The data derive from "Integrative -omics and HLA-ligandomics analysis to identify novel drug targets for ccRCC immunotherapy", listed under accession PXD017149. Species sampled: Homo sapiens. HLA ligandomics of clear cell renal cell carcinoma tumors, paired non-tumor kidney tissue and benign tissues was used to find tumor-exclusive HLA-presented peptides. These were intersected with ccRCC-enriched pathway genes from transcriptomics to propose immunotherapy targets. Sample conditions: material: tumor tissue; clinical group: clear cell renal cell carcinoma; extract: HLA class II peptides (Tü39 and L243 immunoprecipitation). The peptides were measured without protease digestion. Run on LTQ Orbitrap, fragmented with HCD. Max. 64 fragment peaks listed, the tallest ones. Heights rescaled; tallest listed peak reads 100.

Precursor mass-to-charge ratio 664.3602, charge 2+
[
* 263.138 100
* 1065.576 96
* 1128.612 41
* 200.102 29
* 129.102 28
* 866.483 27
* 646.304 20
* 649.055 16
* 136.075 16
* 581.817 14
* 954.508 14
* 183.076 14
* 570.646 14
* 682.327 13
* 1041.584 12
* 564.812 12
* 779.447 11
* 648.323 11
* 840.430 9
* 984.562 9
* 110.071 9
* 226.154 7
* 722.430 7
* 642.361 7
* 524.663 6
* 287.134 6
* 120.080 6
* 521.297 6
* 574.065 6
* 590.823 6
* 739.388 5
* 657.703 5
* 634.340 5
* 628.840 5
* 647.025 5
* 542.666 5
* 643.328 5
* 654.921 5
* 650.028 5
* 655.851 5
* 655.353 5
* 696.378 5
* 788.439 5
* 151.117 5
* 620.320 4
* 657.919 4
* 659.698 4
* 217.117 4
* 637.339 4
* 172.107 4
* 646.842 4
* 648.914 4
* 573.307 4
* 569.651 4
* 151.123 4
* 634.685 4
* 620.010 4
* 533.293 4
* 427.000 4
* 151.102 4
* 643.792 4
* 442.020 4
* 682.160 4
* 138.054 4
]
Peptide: AQSGPVRSGPKPF (confidence 99%)
Modified residues: none | Molecular formula: C59H94N18O17 | Calculated monoisotopic mass: 1326.7044 Da | Mass error: +1.1 ppm | Bonds covered: 9 of 12 | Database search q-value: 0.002 | Protein match: Adenylyl cyclase-associated protein 1 (CAP1, Q01518) | Protein's organism: Homo sapiens | Order taken from the database: P5-V6, S8-G9, P10-K11
What each peak is: y2 at 263.138 | y7 at 788.439 | y9 at 984.562 | y10 at 1041.584 | y10 2+ at 521.297 | y11 at 1128.612 | y11 2+ at 564.812 | y12 2+ at 628.840 | b2 at 200.102 | b3 at 287.134 | b7 at 696.378 | b9 at 840.430 | b11 at 1065.576 | b11 2+ at 533.293 | b12 2+ at 581.817 | y12-NH3 2+ at 620.320 | b2-NH3 at 183.076 | b12-NH3 2+ at 573.307 | a2 at 172.107 | precursor-H2O 2+ at 655.353 | precursor-NH3 2+ at 655.851 | internal PK at 226.154 | F immonium at 120.080